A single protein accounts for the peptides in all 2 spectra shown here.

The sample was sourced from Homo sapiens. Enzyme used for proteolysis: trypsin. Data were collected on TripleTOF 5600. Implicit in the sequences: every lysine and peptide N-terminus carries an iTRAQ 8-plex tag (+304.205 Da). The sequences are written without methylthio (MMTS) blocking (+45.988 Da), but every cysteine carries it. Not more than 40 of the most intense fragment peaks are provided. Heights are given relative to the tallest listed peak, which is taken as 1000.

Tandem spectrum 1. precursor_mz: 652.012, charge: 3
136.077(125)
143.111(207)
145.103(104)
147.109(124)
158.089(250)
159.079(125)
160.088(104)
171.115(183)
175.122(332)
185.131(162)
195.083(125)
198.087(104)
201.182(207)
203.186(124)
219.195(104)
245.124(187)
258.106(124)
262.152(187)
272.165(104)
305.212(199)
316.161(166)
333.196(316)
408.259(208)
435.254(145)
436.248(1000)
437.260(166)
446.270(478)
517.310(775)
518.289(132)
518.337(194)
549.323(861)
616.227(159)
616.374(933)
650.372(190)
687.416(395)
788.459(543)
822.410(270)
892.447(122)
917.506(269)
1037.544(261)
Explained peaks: y1 = 175.122; internal AI = 185.131; y2-NH3 = 245.124; y2 = 262.152; intact tag = 305.212; y3-NH3 = 316.161; a1 = 408.259; b1 = 436.248; y4 = 446.270; y5 = 517.310; y6 = 616.374; b3 = 650.372; y7 = 687.416; y8 = 788.459; y9 = 917.506; b7 = 1037.544
Match: MITGDSQETAVAIASR
Match confidence: near certain, 99%

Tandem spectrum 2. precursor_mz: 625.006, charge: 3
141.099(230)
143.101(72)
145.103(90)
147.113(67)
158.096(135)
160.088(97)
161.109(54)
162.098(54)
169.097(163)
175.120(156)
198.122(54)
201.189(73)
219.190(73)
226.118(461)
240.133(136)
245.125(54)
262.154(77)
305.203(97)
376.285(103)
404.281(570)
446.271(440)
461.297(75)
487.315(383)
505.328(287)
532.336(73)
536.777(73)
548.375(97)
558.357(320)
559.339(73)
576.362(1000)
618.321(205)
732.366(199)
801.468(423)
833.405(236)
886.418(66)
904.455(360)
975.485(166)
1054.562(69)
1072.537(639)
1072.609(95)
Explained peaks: internal AP = 169.097; y1 = 175.120; internal PQ-CO = 198.122; internal PQ = 226.118; internal PAA = 240.133; y2-NH3 = 245.125; y2 = 262.154; a1 = 376.285; b1 = 404.281; y4 = 446.271; b2-H2O = 487.315; b2 = 505.328; y11++ = 536.777; a3 = 548.375; b3-H2O = 558.357; b3 = 576.362; y6 = 618.321; y7 = 732.366; b5 = 801.468; y8 = 833.405; y9 = 904.455; y10 = 975.485; y11 = 1072.537
Match: VTAPQPAATNGDLASR
Match confidence: near certain, 99%

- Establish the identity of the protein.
  Calcium-transporting ATPase type 2C member 1 (ATP2C1, P98194).

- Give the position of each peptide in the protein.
  VTAPQPAATNGDLASR (198-213), MITGDSQETAVAIASR (568-583).

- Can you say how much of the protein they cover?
  That is 32 of 919 residues, so 3%.